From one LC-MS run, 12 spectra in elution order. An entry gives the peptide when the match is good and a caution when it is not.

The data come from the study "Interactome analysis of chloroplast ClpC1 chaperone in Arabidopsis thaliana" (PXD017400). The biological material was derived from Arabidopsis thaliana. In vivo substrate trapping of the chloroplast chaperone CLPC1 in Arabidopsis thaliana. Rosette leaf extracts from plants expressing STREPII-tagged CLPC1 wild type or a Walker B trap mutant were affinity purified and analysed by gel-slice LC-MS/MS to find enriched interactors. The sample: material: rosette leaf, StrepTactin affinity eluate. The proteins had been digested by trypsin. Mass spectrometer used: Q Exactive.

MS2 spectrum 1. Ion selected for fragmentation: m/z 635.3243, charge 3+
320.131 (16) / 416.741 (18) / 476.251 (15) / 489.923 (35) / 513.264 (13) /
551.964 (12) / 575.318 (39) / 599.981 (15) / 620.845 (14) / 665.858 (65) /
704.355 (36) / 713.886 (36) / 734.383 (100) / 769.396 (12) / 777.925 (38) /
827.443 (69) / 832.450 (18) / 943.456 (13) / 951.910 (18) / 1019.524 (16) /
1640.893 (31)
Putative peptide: SYSVHGAALGEKEVEATR
Reliability: 0.90
Next best: nothing close
Elemental formula: C81H130N24O29
Calculated mass: 1902.9436 Da
Share of listed intensity explained: 57%
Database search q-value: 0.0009
Peptide ends: one end was not made by the enzyme
Residues whose order the peaks leave open: S1-Y2, S3-V4, G6-G10, E15-R18
Interpreted peaks:
734.383 y14(2+)
827.443 y16(2+)
665.858 y13(2+)
575.318 y5
704.355 y6
832.450 y7
476.251 y4
943.456 b10

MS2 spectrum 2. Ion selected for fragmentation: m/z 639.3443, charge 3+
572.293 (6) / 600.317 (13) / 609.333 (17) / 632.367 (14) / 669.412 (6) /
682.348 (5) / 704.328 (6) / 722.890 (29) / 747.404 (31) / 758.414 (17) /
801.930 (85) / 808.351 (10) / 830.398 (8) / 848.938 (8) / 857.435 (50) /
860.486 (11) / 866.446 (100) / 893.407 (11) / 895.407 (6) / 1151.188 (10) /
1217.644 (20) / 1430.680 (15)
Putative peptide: ALESANLGGDKLN[+0.9840]TIDKR
Reliability: 0.90
Next best: nothing close
Elemental formula: C80H138N24O30
Calculated mass: 1915.0011 Da
Share of listed intensity explained: 83%
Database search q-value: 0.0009
Residues whose order the peaks leave open: A1-L2, N6-L7, G8-K11, T14-R18
Interpreted peaks:
866.446 y16(2+)
801.930 y15(2+)
857.435 y16-H2O(2+)
747.404 y6
722.890 y13(2+)
1217.644 y11
609.333 y11(2+)
758.414 y14(2+)
632.367 y5
600.317 y11-H2O(2+)
860.486 y7
572.293 y10-NH3(2+)
682.348 b7-NH3

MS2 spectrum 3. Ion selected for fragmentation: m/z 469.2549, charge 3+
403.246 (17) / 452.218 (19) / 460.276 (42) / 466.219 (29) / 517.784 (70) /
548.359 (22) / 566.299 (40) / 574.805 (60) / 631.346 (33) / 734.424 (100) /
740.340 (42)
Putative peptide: GSLNN[+0.9840]GKGEFLLR
Reliability: 0.98
Next best: nothing close
Elemental formula: C61H100N18O20
Calculated mass: 1404.7361 Da
Share of listed intensity explained: 77%
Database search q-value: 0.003
Residues whose order the peaks leave open: G1-S2, G6-K7, G8-E9, F10-R13
Interpreted peaks:
734.424 y6
517.784 y9(2+)
574.805 y10(2+)
460.276 y8(2+)
566.299 y10-NH3(2+)
631.346 y11(2+)
548.359 y4

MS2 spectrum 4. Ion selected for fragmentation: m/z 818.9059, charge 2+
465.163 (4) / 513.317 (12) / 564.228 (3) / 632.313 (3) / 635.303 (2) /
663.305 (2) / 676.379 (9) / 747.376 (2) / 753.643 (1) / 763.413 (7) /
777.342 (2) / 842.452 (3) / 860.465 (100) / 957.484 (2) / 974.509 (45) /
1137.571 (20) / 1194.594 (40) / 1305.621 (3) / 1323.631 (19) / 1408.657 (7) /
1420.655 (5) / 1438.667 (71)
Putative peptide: VVDEGYNPSYGARPL
Reliability: 0.99
Next best: nothing close
Elemental formula: C73H109N19O24
Calculated mass: 1635.7893 Da
Share of listed intensity explained: 98%
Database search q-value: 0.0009
Peptide ends: one end was not made by the enzyme
Residues whose order the peaks leave open: G11-R13, P14-L15
Interpreted peaks:
860.465 y8
1438.667 y13
974.509 y9
1194.594 y11
1137.571 y10
1323.631 y12
513.317 y5
676.379 y6
1408.657 b13
763.413 y7
1420.655 y13-H2O
465.163 internal DEGY
1305.621 y12-H2O
632.313 internal PSYGAR
842.452 y8-H2O
957.484 y9-NH3
635.303 a6
663.305 b6
777.342 b7

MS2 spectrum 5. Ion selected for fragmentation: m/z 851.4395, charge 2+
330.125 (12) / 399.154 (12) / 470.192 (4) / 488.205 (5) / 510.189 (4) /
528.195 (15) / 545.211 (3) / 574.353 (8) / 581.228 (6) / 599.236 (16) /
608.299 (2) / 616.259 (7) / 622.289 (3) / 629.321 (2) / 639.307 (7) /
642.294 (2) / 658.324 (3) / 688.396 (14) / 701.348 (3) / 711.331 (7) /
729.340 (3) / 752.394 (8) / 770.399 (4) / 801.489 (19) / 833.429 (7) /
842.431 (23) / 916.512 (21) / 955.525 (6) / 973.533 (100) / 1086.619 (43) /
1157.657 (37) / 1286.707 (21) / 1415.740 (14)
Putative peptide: QSAEEAIGN[+0.9840]LNGTVIGK
Reliability: 0.98
Next best: nothing close
Elemental formula: C71H120N20O28
Calculated mass: 1700.8581 Da
Share of listed intensity explained: 85%
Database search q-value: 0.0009
Residues whose order the peaks leave open: Q1-A3, G12-K17
Interpreted peaks:
973.533 y10
1086.619 y11
1157.657 y12
842.431 prec-H2O(2+)
1286.707 y13
916.512 y9
801.489 y8
599.236 b6-NH3
528.195 b5-NH3
1415.740 y14
688.396 y7
399.154 b4-NH3
574.353 y6
616.259 b6
711.331 b7-H2O
955.525 y10-H2O
729.340 b7
545.211 b5
701.348 a7

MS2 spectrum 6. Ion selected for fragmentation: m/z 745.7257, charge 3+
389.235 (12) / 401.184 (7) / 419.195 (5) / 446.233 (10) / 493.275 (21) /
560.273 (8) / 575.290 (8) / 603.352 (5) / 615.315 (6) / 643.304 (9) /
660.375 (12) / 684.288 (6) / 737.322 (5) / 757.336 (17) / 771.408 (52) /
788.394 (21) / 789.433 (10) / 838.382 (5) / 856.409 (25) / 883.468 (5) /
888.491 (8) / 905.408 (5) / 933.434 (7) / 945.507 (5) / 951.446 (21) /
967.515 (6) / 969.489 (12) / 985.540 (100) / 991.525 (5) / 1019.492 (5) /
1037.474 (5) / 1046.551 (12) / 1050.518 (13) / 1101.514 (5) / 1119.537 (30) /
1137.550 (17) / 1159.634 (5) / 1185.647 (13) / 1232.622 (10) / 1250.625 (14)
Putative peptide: LTKDQSDYVSIPVEGPYKPV
Reliability: 0.90
Next best: nothing close
Elemental formula: C102H159N23O33
Calculated mass: 2234.1471 Da
Share of listed intensity explained: 61%
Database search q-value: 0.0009
Peptide ends: one end was not made by the enzyme
Residues whose order the peaks leave open: L1-Y8, V13-E14, P16-V20
Interpreted peaks:
985.540 y9
771.408 y7-H2O
1119.537 b10-H2O
951.446 b8
493.275 y9(2+)
1137.550 b10
1250.625 b11
1185.647 y11
1050.518 b9
660.375 y6
1232.622 b11-H2O
888.491 y8
560.273 b10-H2O(2+)
933.434 b8-H2O
603.352 y5

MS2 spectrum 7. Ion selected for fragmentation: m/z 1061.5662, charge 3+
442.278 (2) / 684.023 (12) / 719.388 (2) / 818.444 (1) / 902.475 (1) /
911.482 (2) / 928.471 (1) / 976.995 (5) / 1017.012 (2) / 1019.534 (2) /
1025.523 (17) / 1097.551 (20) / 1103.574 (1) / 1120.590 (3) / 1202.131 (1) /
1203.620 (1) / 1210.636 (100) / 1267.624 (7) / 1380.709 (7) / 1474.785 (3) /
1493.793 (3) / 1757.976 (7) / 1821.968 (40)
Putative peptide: LHGNVESIAVLPMGGGNSSK[+57.0215]GRDSIILTFR
Reliability: 0.25
Next best: LHGNVESIAVLPMGGGNSSKGRD[+57.0215]SIILTFR [0.10]
Interpreted peaks for the first candidate:
1821.968 y17
1025.523 y19(2+)
1267.624 b25(2+)
1380.709 b27(2+)
976.995 y18(2+)
1017.012 y19-NH3(2+)
911.482 y17(2+)
902.475 y17-H2O(2+)

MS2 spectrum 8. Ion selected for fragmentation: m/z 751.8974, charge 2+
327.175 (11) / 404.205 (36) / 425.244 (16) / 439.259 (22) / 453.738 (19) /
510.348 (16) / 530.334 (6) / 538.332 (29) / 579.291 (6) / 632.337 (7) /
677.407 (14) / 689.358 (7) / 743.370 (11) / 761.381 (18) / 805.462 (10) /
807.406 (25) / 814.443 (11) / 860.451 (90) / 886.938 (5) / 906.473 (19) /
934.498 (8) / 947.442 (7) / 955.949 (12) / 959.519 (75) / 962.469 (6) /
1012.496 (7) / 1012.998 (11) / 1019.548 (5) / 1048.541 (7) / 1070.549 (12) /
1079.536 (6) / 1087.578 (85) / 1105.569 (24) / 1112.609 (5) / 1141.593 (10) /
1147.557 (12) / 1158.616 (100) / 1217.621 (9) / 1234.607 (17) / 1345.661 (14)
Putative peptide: ASSVAQVVT[+27.9949]SLQER
Reliability: 0.35
Next best: nothing close
Interpreted peaks:
1158.616 y10
860.451 y7
1087.578 y9
959.519 y8
761.381 y6
1070.549 y9-NH3
1141.593 y10-NH3
632.337 y5

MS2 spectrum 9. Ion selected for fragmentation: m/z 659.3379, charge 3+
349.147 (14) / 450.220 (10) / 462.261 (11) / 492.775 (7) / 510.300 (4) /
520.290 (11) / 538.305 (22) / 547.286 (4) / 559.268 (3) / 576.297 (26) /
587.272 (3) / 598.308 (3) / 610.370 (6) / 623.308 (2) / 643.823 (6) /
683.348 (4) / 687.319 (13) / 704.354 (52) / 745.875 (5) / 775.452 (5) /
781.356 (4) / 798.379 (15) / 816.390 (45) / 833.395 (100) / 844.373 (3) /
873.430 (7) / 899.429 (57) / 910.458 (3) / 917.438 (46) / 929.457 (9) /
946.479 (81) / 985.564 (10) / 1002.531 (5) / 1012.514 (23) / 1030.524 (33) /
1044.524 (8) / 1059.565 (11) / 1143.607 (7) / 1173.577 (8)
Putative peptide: HLSSLYDTLLEQNLC[+57.0215]R[+14.0157]
Reliability: 0.40
Next best: nothing close
Interpreted peaks:
833.395 y6
946.479 y7
899.429 b8-H2O
704.354 y5
917.438 b8
816.390 b7
1030.524 b9
576.297 y4
1012.514 b9-H2O
538.305 b5
798.379 b7-H2O
1059.565 y8
520.290 b5-H2O
450.220 b8-H2O(2+)
929.457 y7-NH3
1143.607 b10
1002.531 a9
683.348 b6-H2O
559.268 y4-NH3

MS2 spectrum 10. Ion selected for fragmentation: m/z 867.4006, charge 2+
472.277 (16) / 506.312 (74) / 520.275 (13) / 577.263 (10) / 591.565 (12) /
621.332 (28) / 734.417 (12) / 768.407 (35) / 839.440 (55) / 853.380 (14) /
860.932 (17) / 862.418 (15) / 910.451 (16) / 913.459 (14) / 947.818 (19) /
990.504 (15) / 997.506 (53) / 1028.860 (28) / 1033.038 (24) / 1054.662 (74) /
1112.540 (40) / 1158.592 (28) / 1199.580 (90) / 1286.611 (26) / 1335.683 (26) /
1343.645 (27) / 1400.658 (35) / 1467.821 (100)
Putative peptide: ADFGGSSDGTAFN[+0.9840]FLAR
Reliability: 0.90
Next best: nothing close
Elemental formula: C76H108N20O27
Calculated mass: 1732.7693 Da
Share of listed intensity explained: 51%
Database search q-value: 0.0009
Residues whose order the peaks leave open: A1-F3, G9-T10, F14-R17
Interpreted peaks:
1199.580 y11
506.312 y4
839.440 y7
997.506 y9
1112.540 y10
768.407 y6
1400.658 y14
621.332 y5
1343.645 y13
1286.611 y12

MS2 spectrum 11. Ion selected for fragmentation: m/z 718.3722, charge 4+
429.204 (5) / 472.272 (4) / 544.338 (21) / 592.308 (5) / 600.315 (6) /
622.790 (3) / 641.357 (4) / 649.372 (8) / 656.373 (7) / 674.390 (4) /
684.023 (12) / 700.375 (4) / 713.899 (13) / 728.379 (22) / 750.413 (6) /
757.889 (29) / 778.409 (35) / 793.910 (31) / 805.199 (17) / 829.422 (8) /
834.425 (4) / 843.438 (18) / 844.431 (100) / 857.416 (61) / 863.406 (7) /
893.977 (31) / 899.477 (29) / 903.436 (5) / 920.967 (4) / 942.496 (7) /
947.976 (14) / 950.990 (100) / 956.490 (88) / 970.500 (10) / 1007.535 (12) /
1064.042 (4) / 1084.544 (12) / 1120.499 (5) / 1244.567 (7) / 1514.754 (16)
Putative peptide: GRDTLGQEINVTC[+57.0215]EVQQLLGN[+0.9840]NRVR
Reliability: 0.70
Next best: GRDTLGQEINVTC[+57.0215]EVQQLLGNN[+0.9840]RVR [0.15]
Interpreted peaks for the first candidate:
844.431 y14(2+)
950.990 y16(2+)
857.416 b8
893.977 y15(2+)
793.910 y13(2+)
728.379 b7
544.338 y4
713.899 y12(2+)
1007.535 y17(2+)
1084.544 b10
970.500 b9
649.372 y11(2+)
829.422 a8
600.315 b6
429.204 b8(2+)
592.308 b11(2+)
700.375 a7

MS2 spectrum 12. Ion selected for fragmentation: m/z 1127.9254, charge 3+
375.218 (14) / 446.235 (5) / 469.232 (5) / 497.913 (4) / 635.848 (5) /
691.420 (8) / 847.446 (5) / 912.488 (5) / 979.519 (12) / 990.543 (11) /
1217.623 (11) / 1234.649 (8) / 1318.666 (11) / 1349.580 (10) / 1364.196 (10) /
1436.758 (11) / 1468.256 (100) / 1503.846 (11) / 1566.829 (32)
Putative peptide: LFNAPLEESETAVGVGTVGSSEAIM[+15.9949]LAGLAFKR at M+1
Reliability: 0.60
Next best: nothing close
Interpreted peaks:
1468.256 y29(2+)
1566.829 y15
990.543 y20(2+)
691.420 y6
446.235 b4
912.488 y18(2+)
469.232 internal PLEE